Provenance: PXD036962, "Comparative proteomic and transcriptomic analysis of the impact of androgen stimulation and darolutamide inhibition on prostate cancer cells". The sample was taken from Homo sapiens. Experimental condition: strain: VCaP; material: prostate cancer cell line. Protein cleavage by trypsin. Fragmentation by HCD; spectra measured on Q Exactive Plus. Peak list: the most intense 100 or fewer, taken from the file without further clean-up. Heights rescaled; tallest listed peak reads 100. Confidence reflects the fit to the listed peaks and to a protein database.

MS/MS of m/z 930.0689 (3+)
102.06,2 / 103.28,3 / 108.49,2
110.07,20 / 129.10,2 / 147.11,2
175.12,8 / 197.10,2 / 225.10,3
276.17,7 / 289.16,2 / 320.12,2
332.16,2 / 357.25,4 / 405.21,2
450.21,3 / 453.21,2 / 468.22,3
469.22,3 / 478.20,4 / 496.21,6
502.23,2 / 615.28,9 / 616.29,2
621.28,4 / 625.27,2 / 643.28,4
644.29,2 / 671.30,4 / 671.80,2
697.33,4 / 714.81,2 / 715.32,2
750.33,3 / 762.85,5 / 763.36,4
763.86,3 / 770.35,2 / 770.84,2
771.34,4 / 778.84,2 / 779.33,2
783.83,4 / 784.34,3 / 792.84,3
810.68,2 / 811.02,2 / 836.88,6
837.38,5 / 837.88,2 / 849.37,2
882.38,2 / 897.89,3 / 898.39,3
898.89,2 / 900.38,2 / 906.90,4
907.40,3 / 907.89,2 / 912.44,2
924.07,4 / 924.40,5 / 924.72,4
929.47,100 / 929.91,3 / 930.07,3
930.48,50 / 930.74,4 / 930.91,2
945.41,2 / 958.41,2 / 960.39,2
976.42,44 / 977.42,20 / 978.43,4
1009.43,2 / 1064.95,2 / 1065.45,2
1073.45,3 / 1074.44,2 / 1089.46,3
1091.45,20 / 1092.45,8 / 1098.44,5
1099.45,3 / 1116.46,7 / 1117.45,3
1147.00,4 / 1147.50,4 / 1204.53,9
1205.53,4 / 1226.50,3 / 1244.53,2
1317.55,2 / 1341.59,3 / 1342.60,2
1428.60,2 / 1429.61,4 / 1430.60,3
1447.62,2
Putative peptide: EATGHFQESEPFSHIDPEESEETR, 99%
Molecular formula: C118H170N32O47; Precursor mass error: -1.7 ppm; Matched intensity: 57%; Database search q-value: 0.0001; From protein: Condensin complex subunit 1 (NCAPD2, Q15021); Location: 538-561; Species: Homo sapiens; Precursor neutral mass: 2787.185 Da
Fragment assignments:
102.06 → a1
110.07 → imm. H
175.12 → y1
197.10 → int SH-CO
225.10 → int SH
276.17 → y2
332.16 → int PFS
405.21 → y3
453.21 → int SHID
468.22 → a5
469.22 → int PFSH
478.20 → b5-H2O
496.21 → b5
615.28 → a6
616.29 → a6 isotope
621.28 → y5
625.27 → b6-H2O
643.28 → b6
644.29 → b6 isotope
671.30 → y11++
671.80 → y11++ isotope
697.33 → int PFSHID
714.81 → y12++
715.32 → y12++ isotope
750.33 → y6
771.34 → b7
783.83 → b14-H2O++
784.34 → b14-H2O++ isotope
792.84 → b14++
836.88 → y14++
837.38 → y14++ isotope
837.88 → y14++ 2nd isotope
849.37 → b15++
882.38 → b8-H2O
897.89 → b16-H2O++
898.39 → b16-H2O++ isotope
898.89 → b16-H2O++ 2nd isotope
900.38 → b8
906.90 → b16++
907.40 → b16++ isotope
907.89 → b16++ 2nd isotope
924.07 → precursor-H2O+++
930.07 → precursor+++
958.41 → y8-H2O
976.42 → y8
977.42 → y8 isotope
978.43 → y8 2nd isotope
1009.43 → y17++
1064.95 → y18-NH3++
1065.45 → y18-NH3++ isotope
1091.45 → y9
1092.45 → y9 isotope
1098.44 → b10-H2O
1099.45 → b10-H2O isotope
1116.46 → b10
1117.45 → b10 isotope
1147.00 → y19++
1147.50 → y19++ isotope
1204.53 → y10
1205.53 → y10 isotope
1341.59 → y11
1342.60 → y11 isotope
1429.61 → b13-H2O
1430.60 → b13-H2O isotope
1447.62 → b13